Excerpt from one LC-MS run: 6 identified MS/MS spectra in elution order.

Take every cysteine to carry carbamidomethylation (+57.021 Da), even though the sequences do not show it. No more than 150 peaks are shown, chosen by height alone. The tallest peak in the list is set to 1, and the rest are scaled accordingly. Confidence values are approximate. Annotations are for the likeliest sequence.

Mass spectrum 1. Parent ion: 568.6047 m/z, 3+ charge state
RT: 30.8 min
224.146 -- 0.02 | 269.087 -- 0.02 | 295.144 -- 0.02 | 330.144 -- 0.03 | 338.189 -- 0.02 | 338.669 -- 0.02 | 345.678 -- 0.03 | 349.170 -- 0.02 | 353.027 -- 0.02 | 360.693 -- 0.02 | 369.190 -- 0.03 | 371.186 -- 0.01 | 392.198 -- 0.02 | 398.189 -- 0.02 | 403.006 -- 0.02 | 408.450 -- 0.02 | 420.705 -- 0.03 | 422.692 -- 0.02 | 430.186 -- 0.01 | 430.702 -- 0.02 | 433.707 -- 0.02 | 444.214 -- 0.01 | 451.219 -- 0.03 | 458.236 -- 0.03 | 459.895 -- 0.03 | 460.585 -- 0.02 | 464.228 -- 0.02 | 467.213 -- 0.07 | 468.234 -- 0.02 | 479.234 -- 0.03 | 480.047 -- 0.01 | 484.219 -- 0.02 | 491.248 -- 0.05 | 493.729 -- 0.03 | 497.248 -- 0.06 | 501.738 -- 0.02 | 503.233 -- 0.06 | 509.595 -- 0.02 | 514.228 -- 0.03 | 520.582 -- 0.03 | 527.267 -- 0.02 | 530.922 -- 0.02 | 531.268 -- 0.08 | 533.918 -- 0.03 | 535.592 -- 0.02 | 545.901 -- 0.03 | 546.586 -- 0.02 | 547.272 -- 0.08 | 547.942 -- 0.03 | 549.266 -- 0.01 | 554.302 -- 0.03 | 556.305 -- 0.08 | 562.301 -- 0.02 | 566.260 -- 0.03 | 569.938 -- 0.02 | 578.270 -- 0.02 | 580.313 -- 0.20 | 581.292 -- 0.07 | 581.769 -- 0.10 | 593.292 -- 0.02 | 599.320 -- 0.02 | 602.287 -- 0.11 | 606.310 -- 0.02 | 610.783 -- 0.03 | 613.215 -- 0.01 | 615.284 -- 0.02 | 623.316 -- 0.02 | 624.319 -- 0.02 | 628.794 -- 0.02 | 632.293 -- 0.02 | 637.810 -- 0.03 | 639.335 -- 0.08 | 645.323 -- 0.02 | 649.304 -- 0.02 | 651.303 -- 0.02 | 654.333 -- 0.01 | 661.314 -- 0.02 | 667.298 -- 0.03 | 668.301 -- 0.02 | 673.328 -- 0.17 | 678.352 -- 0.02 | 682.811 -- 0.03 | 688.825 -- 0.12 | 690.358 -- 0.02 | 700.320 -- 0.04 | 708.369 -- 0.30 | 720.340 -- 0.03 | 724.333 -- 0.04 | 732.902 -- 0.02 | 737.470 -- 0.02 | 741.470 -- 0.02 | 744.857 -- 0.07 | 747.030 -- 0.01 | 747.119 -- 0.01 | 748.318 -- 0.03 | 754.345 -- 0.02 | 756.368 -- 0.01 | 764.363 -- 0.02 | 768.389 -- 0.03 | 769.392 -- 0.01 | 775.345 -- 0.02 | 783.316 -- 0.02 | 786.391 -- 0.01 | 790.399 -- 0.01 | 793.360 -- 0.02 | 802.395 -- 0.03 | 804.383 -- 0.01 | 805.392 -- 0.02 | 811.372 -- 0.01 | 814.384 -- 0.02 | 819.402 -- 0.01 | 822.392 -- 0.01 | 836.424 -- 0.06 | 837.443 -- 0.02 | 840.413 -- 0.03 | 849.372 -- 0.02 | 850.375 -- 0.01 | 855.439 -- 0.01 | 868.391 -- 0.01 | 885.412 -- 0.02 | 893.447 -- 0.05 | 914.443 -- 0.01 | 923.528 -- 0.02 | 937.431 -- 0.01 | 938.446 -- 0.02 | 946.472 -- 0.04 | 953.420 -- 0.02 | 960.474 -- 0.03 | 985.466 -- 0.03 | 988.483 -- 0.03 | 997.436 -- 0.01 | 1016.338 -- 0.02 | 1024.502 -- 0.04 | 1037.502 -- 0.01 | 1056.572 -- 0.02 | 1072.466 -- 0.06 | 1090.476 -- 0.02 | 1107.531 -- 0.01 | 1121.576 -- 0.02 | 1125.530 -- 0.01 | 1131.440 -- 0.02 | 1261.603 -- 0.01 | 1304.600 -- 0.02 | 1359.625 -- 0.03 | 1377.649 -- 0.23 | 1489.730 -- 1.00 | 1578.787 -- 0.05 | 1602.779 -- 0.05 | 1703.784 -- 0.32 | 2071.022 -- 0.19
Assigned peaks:
y2: 338.189
y4: 580.313
y5: 708.369
y6: 836.424
y7: 893.447
y9: 1037.502
b5: 667.298
b6: 724.333
b7: 811.372
b8: 868.391
y4-18: 562.301
y5-18: 690.358
y5-18^2: 345.678
y6-17: 819.402
b5-18: 649.304
b7-18: 793.360
b11-17^2: 610.783
b5 M+1: 668.301
Best candidate: EKDFFGSGQQLEYR
Chance of being right: 90%
Precursor mass error: -1.7 ppm

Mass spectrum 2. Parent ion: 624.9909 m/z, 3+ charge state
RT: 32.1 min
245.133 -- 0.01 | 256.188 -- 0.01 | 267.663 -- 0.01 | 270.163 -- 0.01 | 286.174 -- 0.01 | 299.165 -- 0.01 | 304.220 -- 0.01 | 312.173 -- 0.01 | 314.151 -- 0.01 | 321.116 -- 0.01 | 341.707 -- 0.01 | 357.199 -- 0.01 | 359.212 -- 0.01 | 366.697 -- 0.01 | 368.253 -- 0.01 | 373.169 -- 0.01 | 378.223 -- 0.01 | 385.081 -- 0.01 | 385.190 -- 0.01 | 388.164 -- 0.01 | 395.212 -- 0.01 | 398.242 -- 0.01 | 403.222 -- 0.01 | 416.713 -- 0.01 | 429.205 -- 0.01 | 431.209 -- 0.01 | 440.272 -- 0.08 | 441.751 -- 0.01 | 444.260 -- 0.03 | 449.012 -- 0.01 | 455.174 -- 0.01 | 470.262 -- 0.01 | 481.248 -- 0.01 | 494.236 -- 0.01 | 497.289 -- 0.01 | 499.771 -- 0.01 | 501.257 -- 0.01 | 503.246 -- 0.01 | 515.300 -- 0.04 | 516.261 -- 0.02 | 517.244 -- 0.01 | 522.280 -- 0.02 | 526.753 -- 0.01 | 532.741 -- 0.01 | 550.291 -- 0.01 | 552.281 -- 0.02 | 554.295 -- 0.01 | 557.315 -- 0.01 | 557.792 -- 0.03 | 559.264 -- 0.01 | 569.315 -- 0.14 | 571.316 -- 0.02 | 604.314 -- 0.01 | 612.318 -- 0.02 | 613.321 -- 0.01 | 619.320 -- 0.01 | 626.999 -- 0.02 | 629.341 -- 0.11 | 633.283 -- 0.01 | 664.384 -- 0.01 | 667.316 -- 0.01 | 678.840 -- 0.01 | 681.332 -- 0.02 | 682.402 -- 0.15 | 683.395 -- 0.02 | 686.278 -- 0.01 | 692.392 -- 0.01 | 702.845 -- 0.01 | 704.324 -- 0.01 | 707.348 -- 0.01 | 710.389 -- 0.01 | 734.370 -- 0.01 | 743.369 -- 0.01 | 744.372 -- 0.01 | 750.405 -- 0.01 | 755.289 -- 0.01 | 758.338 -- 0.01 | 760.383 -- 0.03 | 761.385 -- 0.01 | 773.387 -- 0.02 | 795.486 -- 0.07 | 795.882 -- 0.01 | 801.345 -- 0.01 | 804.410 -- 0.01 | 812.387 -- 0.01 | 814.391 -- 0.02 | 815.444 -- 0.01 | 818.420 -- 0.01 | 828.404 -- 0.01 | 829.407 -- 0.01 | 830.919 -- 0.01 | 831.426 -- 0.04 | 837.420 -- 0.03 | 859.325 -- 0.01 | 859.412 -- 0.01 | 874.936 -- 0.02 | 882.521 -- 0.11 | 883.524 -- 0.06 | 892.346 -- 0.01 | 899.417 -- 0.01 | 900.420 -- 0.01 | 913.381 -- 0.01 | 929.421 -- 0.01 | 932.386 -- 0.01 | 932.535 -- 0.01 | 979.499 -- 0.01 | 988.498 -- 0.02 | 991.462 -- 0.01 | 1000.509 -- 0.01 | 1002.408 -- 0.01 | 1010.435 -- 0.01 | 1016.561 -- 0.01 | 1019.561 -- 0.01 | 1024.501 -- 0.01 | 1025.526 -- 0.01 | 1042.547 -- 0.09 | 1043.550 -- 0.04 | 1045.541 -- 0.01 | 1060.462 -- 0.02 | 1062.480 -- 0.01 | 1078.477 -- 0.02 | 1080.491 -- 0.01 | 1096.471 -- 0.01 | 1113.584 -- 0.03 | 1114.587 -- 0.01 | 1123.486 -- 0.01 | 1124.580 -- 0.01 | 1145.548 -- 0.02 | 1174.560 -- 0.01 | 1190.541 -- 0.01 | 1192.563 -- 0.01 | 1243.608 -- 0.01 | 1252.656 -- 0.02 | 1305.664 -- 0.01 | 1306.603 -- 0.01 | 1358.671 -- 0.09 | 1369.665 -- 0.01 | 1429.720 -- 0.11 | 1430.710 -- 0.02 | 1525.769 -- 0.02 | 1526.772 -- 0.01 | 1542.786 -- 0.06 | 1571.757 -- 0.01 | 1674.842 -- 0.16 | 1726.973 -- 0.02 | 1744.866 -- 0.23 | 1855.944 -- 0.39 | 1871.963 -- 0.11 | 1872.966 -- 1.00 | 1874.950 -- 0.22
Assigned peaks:
y3: 440.272
y4: 569.315
y5: 682.402
y5^2: 341.707
y6: 795.486
y6^2: 398.242
y7: 882.521
y8: 1042.547
y9: 1113.584
y11: 1358.671
y12: 1429.720
y13: 1542.786
y14^2: 837.420
y15: 1744.866
b4: 444.260
b5: 515.300
b6: 629.341
b7: 760.383
b8: 831.426
b9: 991.462
b10: 1078.477
y4-17: 552.281
y5-18: 664.384
y8-17: 1025.526
y13-17: 1525.769
y14-18^2: 828.404
b3-17: 314.151
b5-18: 497.289
b6-17: 612.318
b7-17: 743.369
b8-17: 814.391
b10-18: 1060.462
b11-17: 1174.560
p-17^3: 619.320
p: 1872.966
int ML: 245.133
int ANMA: 388.164
b6-17 M+1: 613.321
b7-17 M+1: 744.372
b7 M+1: 761.385
y7 M+1: 883.524
y8 M+1: 1043.550
y9 M+1: 1114.587
y13-17 M+1: 1526.772
Best candidate: KAMLANMACSLIEHKR
Chance of being right: 99%
Precursor mass error: -1.3 ppm; From protein: Large ribosomal subunit protein bL17 (rplQ, A5FN14); Protein positions: 18-33

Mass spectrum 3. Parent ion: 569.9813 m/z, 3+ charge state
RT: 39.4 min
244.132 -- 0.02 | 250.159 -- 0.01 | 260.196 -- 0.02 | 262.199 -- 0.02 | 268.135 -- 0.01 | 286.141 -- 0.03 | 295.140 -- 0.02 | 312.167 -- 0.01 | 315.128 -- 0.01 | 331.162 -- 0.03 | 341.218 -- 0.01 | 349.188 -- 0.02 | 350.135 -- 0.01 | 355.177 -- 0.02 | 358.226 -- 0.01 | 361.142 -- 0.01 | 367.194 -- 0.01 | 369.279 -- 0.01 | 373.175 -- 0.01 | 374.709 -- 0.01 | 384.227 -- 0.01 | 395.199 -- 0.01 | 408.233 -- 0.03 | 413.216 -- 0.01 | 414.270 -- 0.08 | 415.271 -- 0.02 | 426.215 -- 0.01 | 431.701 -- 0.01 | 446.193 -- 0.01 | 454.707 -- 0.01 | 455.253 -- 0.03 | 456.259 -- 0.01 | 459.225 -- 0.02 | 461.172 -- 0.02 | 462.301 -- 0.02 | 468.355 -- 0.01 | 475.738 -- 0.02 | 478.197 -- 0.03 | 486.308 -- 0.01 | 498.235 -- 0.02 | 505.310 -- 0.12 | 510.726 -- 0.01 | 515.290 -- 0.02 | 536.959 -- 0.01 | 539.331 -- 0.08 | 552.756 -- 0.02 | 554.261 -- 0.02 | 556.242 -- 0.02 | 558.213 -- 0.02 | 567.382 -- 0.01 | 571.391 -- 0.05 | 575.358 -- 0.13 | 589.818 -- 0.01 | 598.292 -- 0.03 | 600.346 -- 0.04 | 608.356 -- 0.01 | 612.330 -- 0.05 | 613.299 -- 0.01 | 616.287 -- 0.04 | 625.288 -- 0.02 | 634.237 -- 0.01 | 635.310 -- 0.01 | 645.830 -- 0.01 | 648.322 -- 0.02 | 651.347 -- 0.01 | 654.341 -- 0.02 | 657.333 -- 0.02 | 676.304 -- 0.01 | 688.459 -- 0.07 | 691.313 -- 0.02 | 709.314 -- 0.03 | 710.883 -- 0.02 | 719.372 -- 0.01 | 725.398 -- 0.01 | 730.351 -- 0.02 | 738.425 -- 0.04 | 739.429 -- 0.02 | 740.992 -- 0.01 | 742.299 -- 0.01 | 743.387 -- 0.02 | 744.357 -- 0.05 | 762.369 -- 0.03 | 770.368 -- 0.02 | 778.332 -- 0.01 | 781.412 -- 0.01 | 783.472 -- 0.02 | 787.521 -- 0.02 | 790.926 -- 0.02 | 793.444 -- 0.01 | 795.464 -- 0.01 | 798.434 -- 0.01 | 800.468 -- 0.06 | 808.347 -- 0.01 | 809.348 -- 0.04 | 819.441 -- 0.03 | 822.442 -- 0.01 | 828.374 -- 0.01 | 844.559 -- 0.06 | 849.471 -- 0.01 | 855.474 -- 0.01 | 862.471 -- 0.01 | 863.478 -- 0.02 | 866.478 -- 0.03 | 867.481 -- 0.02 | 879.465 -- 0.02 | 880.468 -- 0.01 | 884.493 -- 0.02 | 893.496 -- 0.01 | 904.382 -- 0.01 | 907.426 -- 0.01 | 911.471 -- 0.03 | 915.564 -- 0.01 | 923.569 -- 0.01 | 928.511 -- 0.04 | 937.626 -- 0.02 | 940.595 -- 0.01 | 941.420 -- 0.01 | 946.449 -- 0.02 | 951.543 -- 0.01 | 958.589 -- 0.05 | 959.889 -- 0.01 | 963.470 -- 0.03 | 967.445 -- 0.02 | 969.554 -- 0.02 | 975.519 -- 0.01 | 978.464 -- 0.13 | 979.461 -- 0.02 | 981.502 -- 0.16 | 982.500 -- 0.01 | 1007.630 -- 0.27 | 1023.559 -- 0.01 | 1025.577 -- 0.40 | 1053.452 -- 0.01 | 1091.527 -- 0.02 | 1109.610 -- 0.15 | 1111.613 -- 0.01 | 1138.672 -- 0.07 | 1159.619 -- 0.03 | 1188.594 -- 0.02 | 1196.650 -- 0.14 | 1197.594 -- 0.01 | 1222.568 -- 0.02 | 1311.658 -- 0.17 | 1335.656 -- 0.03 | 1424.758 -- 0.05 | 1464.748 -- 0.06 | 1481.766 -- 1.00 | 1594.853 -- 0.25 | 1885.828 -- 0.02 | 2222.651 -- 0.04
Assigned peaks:
y2: 260.196
y5: 575.358
y6: 738.425
y7: 866.478
y8: 981.502
y9: 1109.610
y10: 1196.650
y11: 1311.658
y12: 1424.758
y13: 1481.766
y14: 1594.853
b12^2: 651.347
b14^2: 781.412
y4-18: 486.308
y10-18^2: 589.818
y13-17: 1464.748
b8-17^2: 413.216
int KD: 244.132
int GID: 286.141
int DSK: 331.162
int GIDS: 373.175
int DSKD: 446.193
int SKDQ: 459.225
int DQYA: 478.197
y6 M+1: 739.429
y7 M+1: 867.481
y8 M+1: 982.500
Best candidate: IIGIDSKDQYAPFIK
Chance of being right: 99%
Precursor mass error: -1.3 ppm; From protein: Cytochrome c-type biogenesis protein CcsB (SAMN05444388_11031, A0A1M5SLW5); Protein positions: 614-628

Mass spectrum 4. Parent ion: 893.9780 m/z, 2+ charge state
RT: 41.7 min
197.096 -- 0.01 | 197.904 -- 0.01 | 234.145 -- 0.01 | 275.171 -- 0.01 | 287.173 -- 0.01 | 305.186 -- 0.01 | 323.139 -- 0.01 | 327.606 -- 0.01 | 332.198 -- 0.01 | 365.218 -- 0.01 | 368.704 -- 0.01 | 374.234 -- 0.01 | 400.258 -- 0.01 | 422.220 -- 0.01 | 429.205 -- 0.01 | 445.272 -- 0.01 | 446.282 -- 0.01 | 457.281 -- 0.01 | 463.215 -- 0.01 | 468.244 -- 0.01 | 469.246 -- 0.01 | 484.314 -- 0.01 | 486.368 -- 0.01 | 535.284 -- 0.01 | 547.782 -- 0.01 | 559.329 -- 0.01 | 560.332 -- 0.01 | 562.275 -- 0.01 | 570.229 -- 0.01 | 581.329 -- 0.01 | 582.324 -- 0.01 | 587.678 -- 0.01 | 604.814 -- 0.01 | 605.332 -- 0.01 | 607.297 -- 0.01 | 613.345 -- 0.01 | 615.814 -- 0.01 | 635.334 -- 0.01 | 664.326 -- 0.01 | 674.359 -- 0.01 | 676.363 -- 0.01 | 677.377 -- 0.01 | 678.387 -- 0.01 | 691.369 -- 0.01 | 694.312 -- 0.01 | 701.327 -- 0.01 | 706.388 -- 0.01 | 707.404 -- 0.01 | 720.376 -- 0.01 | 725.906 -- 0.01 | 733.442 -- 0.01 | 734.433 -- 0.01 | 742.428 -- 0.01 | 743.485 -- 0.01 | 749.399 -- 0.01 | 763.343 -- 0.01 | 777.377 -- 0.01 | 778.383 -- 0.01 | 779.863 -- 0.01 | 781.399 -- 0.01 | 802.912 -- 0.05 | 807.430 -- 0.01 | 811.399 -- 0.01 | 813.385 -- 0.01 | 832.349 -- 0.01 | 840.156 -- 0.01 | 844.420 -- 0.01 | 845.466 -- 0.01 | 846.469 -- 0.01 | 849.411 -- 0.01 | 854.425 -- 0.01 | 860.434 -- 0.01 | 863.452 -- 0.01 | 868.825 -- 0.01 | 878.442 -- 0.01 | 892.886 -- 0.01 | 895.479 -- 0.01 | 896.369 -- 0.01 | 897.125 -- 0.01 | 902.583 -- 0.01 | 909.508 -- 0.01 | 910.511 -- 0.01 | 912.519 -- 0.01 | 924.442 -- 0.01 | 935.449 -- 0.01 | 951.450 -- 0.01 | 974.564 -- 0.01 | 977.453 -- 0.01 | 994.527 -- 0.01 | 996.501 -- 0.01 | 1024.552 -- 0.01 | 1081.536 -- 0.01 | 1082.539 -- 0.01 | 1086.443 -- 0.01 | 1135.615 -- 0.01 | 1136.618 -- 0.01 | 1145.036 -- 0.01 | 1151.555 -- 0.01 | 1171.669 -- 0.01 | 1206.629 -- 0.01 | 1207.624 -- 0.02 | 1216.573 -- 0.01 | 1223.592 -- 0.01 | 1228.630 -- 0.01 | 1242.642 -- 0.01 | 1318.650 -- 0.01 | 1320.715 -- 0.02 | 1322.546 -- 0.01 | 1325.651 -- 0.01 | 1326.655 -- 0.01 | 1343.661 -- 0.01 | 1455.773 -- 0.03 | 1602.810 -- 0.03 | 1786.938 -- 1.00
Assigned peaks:
y2: 234.145
y3: 305.186
y4: 468.244
y5: 581.329
y7: 781.399
y8: 909.508
y10: 1081.536
y11: 1228.630
y13: 1455.773
y14: 1602.810
b3: 332.198
b5: 559.329
b6: 706.388
b8: 878.442
b11: 1206.629
y3-18: 287.173
y6-17: 635.334
y12-17: 1325.651
b8-18: 860.434
p: 1786.938
y4 M+1: 469.246
b5 M+1: 560.332
y8 M+1: 910.511
y10 M+1: 1082.539
y12-17 M+1: 1326.655
Best candidate: AIFLNFGDKEALYASK
Chance of being right: 90%
Precursor mass error: +6.3 ppm; From protein: Histidine--tRNA ligase (hisS, A5F9R5); Protein positions: 387-402

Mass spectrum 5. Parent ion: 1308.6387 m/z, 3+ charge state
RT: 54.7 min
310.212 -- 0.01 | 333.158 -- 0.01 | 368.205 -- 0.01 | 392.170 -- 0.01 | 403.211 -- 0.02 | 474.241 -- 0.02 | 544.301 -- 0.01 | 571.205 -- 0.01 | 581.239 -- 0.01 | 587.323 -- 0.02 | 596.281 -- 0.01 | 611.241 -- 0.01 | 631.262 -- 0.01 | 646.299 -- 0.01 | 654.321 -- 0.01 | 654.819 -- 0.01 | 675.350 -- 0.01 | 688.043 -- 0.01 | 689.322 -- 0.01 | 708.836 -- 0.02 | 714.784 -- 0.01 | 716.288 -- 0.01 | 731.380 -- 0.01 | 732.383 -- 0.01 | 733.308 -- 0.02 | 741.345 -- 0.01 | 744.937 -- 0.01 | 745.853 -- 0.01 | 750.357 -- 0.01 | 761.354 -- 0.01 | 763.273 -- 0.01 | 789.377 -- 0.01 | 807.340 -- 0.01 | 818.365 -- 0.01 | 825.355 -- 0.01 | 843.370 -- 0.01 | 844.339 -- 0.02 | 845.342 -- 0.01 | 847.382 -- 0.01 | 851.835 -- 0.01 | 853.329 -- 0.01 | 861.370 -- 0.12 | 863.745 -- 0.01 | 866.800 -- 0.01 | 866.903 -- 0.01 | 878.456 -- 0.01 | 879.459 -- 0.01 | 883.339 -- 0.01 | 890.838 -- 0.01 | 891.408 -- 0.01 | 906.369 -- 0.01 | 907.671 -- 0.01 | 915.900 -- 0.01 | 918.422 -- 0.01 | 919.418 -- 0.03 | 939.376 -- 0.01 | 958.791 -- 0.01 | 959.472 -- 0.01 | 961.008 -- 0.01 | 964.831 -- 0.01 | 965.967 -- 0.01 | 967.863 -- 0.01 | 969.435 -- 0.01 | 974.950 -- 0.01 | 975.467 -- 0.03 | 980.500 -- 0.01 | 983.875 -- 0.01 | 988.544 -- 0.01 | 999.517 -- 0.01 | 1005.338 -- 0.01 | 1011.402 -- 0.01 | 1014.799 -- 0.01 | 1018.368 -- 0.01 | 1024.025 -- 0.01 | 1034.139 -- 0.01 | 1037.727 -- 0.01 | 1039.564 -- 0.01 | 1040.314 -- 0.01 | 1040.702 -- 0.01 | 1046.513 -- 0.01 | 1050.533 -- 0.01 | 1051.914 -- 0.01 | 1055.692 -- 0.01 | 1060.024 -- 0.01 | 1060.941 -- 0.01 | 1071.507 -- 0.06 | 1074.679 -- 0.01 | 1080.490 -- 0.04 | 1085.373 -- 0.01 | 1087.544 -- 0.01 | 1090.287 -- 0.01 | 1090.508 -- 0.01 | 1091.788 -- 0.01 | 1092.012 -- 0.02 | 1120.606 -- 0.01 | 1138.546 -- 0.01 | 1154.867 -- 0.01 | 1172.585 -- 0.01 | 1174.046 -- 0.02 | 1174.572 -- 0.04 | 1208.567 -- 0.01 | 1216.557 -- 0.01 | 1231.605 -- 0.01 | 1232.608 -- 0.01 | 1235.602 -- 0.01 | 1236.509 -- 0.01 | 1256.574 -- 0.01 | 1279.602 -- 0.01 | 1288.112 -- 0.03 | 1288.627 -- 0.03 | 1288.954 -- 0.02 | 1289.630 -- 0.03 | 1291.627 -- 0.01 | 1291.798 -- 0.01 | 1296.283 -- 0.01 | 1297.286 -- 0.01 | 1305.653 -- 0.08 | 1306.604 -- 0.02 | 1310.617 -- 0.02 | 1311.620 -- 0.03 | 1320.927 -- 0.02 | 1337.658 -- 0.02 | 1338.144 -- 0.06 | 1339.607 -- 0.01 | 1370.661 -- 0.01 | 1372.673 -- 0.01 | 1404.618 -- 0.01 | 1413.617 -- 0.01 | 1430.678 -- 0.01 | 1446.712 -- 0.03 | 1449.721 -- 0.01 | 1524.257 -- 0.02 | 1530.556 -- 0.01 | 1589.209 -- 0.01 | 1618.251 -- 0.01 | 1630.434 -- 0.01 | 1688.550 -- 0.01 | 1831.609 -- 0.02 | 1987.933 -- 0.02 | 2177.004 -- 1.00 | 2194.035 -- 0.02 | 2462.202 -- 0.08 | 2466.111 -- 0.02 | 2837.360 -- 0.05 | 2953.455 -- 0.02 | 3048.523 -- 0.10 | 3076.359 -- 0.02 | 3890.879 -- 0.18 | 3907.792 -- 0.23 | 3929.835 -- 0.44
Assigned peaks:
y4: 403.211
y5: 474.241
y6: 587.323
y8: 731.380
y9: 878.456
y12: 1208.567
y15^2: 745.853
y16^2: 789.377
y19^2: 918.422
y20^2: 974.950
b8: 733.308
b9: 861.370
b11: 1071.507
b14: 1446.712
y12-17^2: 596.281
y14-17^2: 708.836
y20-18^2: 965.967
b8-17: 716.288
b9-18: 843.370
b9-17: 844.339
b12-18: 1216.557
y8 M+1: 732.383
b9-17 M+1: 845.342
y9 M+1: 879.459
Best candidate: GNSSVSNSQPLYVIDGIPM(ox)LNSGSGQPNDTFGSLAGGNR
Chance of being right: 90%
Precursor mass error: +14.0 ppm; From protein: TonB-linked outer membrane protein, SusC/RagA family (SAMN05444388_10228, A0A1M5IBV6); Protein positions: 167-205

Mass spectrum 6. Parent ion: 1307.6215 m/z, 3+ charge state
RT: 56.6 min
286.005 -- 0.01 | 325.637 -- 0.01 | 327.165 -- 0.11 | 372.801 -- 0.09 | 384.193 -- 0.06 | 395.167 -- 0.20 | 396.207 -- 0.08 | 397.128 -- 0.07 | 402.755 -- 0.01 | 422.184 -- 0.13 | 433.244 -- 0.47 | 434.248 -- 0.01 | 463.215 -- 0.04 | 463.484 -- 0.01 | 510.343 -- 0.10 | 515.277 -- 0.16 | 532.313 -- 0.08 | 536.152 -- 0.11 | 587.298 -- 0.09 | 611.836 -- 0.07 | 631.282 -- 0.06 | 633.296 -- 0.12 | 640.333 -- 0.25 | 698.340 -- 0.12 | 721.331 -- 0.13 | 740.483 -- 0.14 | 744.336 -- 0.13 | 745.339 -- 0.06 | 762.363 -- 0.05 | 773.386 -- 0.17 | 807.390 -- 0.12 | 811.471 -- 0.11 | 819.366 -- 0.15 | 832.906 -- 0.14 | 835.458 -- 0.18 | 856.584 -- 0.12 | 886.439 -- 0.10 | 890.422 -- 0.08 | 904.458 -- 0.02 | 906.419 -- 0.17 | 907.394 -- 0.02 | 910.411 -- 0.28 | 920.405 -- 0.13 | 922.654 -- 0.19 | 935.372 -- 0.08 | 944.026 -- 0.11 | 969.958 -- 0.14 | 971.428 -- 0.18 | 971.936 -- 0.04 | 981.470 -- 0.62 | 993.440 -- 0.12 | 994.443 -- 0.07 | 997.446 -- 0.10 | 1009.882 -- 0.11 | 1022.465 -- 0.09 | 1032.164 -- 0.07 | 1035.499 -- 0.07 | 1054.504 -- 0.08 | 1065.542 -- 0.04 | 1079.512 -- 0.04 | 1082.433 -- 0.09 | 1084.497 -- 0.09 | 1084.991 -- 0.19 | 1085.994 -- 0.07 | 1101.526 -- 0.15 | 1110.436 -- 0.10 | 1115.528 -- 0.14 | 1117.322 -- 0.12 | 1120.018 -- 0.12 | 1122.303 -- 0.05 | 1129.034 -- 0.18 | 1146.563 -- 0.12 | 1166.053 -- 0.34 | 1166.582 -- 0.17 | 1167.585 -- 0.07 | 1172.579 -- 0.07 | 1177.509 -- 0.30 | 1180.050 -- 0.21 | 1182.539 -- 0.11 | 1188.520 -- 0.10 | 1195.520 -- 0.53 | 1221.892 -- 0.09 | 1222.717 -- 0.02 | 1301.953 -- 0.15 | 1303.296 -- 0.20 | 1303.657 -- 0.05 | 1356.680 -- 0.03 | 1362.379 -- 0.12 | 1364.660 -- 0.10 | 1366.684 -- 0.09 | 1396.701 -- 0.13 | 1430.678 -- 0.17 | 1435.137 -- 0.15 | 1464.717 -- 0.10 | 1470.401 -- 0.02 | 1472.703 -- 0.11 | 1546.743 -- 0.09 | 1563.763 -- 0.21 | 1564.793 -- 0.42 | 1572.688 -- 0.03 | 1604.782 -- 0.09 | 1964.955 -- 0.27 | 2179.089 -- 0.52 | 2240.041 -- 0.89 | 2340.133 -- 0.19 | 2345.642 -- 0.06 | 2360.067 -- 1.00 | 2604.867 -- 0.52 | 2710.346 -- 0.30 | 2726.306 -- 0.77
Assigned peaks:
y4: 433.244
y5: 532.313
y9: 981.470
y13^2: 698.340
y15: 1563.763
y16^2: 832.906
y19: 1964.955
y21: 2179.089
y26: 2726.306
y28^2: 1464.717
b5: 633.296
b7: 906.419
b8: 993.440
b10: 1195.520
y5-17: 515.277
y15-17: 1546.743
y15-18^2: 773.386
b10-18: 1177.509
b20-17: 2240.041
p-17^3: 1301.953
y4 M+1: 434.248
b8 M+1: 994.443
Best candidate: FLAWDSWSAMPYDATTIQTATPATLEAGNDYVAQSK
Chance of being right: 90%
Precursor mass error: +4.5 ppm; From protein: SusC/RagA family TonB-linked outer membrane protein (BKM63_00020, A0A1J7BYC7); Protein positions: 502-537

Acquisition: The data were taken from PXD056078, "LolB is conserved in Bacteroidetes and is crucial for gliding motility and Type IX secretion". The origin of the sample is Flavobacterium johnsoniae. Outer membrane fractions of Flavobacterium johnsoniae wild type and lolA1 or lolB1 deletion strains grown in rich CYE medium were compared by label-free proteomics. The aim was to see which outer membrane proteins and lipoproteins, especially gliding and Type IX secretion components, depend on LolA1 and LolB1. Protease used: trypsin. The mass spectrometer used for acquisition was timsTOF Pro.